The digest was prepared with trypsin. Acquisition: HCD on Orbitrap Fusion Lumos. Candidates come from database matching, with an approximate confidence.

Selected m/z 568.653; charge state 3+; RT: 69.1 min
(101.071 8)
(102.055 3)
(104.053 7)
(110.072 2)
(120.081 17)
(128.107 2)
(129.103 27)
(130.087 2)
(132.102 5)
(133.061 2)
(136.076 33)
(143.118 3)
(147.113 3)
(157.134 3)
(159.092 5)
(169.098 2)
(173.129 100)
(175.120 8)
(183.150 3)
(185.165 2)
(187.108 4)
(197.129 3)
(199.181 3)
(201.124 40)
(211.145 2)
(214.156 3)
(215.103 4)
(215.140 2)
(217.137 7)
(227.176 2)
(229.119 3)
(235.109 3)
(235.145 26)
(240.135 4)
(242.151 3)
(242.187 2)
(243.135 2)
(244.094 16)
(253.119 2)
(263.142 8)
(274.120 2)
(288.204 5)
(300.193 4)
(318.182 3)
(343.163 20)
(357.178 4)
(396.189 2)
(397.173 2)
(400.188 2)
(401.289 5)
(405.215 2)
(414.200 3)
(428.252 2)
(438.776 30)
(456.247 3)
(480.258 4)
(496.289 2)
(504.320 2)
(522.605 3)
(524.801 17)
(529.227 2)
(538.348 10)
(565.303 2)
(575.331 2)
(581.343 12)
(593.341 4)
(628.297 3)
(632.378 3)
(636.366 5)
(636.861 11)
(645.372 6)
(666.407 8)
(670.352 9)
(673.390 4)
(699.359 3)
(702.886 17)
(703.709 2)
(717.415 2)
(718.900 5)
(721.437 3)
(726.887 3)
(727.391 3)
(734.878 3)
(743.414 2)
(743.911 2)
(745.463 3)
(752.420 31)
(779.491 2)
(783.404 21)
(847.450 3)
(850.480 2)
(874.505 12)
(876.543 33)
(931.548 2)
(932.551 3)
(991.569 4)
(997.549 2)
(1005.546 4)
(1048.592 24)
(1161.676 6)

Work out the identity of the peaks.
175.120 y1 +R; 288.204 y2 +L; 401.289 y3 +L; 538.348 y4 +H; 666.407 y5 +Q; 779.491 y6 +L; 876.543 y7 +P; 438.776 y7++; 991.569 y8 +D; 496.289 y8++; 1048.592 y9 +G; 524.801 y9++; 1161.676 y10 +I; 581.343 y10++; 645.372 y11++ +Q; 702.886 y12++ +D; 752.420 y13++ +V; 201.124 b2 +TV; 300.193 b3 +V; 636.366 y11-H2O++; 636.861 y11-NH3++; 743.414 y13-H2O++; 743.911 y13-NH3++; 173.129 a2; 183.150 internal-PL-CO; 187.108 internal-VD-CO; 199.181 internal-LL-CO; 211.145 internal-PL; 214.156 internal-QI-CO; 215.103 internal-VD; 227.176 internal-LL; 242.151 internal-QI; 244.094 internal-DQ; 343.163 internal-VDQ; 357.178 internal-DQI; 414.200 internal-DQIG; 456.247 internal-VDQI; 101.071 Imm-Q; 110.072 Imm-H

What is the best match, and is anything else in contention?
- TVVDQIGDPLQHLLR: confident
Likely co-fragmented peptide: YVSDIKPAAAEEFEKLFASR (4+), giving 263.142 b2; 480.258 y4; 593.341 y5; 721.437 y6; 850.480 y7; 997.549 y8